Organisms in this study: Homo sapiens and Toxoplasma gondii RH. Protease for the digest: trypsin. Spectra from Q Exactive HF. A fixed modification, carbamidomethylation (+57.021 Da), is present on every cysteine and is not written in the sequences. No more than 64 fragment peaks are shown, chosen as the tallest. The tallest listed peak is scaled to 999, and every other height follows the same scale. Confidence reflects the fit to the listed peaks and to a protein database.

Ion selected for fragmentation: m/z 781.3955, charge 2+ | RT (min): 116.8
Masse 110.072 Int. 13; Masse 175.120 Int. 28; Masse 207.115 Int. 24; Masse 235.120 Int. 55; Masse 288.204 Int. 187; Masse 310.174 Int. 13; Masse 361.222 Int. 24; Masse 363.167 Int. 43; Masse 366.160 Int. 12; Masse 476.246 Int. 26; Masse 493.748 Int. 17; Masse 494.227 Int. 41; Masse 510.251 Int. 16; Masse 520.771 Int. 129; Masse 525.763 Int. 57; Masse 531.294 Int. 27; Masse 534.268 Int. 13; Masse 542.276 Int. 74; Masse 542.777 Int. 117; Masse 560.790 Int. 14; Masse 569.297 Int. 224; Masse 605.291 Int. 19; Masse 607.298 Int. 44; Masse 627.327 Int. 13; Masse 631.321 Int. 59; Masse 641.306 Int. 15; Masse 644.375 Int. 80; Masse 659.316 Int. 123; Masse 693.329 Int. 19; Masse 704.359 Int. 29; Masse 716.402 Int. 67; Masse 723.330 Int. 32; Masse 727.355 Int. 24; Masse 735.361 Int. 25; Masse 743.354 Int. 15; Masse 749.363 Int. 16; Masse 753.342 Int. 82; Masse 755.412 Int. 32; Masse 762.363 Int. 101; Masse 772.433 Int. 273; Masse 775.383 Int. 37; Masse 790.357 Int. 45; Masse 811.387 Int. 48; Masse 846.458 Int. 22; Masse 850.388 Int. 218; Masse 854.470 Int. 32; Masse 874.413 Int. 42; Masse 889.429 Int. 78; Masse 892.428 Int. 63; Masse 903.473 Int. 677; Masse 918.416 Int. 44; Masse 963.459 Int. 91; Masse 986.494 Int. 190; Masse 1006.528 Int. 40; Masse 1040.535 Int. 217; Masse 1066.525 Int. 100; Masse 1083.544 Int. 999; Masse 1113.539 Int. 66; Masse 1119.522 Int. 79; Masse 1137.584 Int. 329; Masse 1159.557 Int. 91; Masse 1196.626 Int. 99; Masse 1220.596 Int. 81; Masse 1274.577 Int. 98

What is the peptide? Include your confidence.
(-17.03)-QVVDPHMQLQDIR [99%]

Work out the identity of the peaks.
immonium H (110.072); y1 (175.120); PH internal (235.120); y2 (288.204); b3 (310.174); PHM internal (366.160); HMQL internal (510.251); y8(2+) (520.771); y4 (531.294); y9(2+) (569.297); a6 (631.321); b6-H2O (641.306); y5 (644.375); b6 (659.316); PHMQLQ internal (735.361); y6-NH3 (755.412); a7 (762.363); y6 (772.433); b7 (790.357); y7 (903.473); b8 (918.416); y8 (1040.535); y9 (1137.584); b10 (1159.557); b11 (1274.577)
Apparently also in the isolation window: SFQLPPNAVEDSVR (2+, m/z 779.90): y3 (361.222); b3 (363.167); y4 (476.246); y5 (605.291); y6 (704.359); y9 (986.494); b10 (1083.544); y11 (1196.626)